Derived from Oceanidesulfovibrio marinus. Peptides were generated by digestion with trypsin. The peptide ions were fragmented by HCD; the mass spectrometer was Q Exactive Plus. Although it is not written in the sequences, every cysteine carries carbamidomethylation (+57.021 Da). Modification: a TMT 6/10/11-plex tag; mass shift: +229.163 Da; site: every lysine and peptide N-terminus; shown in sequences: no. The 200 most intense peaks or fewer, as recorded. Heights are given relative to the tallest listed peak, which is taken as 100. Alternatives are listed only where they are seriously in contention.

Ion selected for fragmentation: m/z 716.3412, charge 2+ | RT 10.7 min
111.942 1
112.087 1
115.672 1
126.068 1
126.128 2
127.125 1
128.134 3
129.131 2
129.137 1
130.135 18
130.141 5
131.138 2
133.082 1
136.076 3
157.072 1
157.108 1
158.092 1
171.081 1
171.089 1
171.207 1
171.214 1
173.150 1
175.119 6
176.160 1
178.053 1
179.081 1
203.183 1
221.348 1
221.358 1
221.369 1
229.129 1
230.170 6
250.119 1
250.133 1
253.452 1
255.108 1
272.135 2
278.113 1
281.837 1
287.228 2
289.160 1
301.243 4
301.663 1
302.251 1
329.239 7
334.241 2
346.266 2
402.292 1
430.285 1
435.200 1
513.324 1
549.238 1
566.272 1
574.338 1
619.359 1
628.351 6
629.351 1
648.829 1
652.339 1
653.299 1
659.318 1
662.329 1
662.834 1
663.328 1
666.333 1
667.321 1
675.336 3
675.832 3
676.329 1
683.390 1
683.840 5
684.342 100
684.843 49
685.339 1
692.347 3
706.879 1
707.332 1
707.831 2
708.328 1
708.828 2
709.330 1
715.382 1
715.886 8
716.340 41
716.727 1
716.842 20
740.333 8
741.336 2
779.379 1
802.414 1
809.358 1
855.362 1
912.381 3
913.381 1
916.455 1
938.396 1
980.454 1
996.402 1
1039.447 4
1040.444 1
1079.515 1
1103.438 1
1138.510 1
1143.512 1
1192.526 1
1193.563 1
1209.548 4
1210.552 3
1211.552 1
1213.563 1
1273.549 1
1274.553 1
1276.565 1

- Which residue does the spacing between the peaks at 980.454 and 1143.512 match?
  The difference is 163.058, which corresponds to tyrosine (Y), residue mass 163.063.

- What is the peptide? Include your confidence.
  - VTM[Oxidation]DSSNYNR - secure

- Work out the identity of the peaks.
  y1 (175.119), y2 (289.160), y4 (566.272), y5 (653.299), y6 (740.333), y7 (855.362), y9 (1103.438), b1 (329.239), b2 (430.285), b4 (692.347), b5 (779.379), b7 (980.454), b8 (1143.512), y1-H2O (157.108), y1-NH3 (158.092), y2-NH3 (272.135), y3-NH3 (435.200), y4-NH3 (549.238), y8-CH4SO (938.396), y9-CH4SO (1039.447), b3-CH4SO (513.324), b4-CH4SO (628.351), b5-CH4SO (715.382), b6-CH4SO (802.414), b7-CH4SO (916.455), b8-CH4SO (1079.515), b9-CH4SO (1193.563), a1 (301.243), a2 (402.292), precursor-CH4SO(2+) (684.342), precursor-H2O(2+) (707.332), precursor-NH3(2+) (707.831), precursor(2+) (716.340), R-NH3 immonium (112.087), Y immonium (136.076), intact tag (230.170), tag reporter (126.128), tag reporter (127.125), tag reporter (128.134), tag reporter (129.131), tag reporter (129.137), tag reporter (130.135), tag reporter (130.141), tag reporter (131.138), b4-CH4SO iso1 (629.351), precursor-CH4SO(2+) iso1 (684.843), precursor-CH4SO(2+) iso2 (685.339), precursor-NH3(2+) iso1 (708.328), precursor(2+) iso1 (716.842), y6 iso1 (741.336), y9-CH4SO iso1 (1040.444)

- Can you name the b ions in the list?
  b1, b2, b4, b5, b7 and b8.

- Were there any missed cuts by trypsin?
  Count: 0.